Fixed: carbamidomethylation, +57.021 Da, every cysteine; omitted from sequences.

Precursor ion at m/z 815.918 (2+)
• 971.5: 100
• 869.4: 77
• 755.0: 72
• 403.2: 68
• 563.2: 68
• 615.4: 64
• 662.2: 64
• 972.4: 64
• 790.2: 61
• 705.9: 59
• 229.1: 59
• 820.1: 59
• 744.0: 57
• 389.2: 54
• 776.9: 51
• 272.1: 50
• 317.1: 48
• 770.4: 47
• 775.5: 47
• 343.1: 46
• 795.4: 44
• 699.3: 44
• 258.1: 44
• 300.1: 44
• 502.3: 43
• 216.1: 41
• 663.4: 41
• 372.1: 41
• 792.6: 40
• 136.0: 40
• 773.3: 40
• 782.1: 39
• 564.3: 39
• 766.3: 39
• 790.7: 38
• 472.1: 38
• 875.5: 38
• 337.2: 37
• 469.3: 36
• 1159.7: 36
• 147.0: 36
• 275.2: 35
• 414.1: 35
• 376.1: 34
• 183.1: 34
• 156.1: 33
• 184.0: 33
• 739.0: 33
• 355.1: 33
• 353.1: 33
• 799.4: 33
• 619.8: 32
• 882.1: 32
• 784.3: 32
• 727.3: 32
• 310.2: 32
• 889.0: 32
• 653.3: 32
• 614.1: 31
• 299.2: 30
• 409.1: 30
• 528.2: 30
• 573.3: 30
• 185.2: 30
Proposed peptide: NNNANNNFIILNQK
Estimated confidence: 0.99
Cleavages seen: 10 of 13
Neutral mass: 1629.821 Da
Order taken from the database: F8-I9
Peak labels:
  615.4 y5
  229.1 b2
  389.2 y3
  343.1 b3
  502.3 y4
  875.5 y7
  147.0 y1
  275.2 y2
  414.1 b4
  528.2 b5

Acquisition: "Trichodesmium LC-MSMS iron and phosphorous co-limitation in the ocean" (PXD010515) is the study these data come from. Species of origin: Trichodesmium erythraeum IMS101. Sample conditions: strain: IMS101. Proteolysis: trypsin. The instrument in this experiment was Orbitrap Fusion. Fragment m/z values are accurate only to about 0.5.